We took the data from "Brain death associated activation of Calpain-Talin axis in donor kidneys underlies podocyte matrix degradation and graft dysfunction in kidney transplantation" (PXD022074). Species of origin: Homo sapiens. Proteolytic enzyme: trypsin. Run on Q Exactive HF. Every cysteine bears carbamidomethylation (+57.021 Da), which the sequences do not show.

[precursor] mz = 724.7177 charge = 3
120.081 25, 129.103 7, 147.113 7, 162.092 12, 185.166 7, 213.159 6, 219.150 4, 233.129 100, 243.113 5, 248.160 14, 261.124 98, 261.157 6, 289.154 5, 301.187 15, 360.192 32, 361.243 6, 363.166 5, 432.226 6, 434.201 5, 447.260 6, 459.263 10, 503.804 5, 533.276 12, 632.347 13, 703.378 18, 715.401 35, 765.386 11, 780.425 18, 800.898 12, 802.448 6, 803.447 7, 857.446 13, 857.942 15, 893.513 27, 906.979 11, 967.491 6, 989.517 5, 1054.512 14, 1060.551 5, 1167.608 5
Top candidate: (ac)-AFVVLASQFLSHDPEQLTK
Confidence: medium
Neutral mass: 2171.131 Da
Identified fragments: 147.113 [y1], 248.160 [y2], 361.243 [y3], 715.401 [y6], 967.491 [y8], 1054.512 [y9], 1167.608 [y10], 765.386 [y13++], 800.898 [y14++], 857.446 [y15++], 906.979 [y16++], 261.124 [b2], 360.192 [b3], 459.263 [b4], 129.103 [y1-H2O], 243.113 [b2-H2O], 233.129 [a2], 185.166 [int. VL-CO], 213.159 [int. VL], 363.166 [int. SQF], 434.201 [int. ASQF], 120.081 [immonium F], 857.942 [y15++ isotope]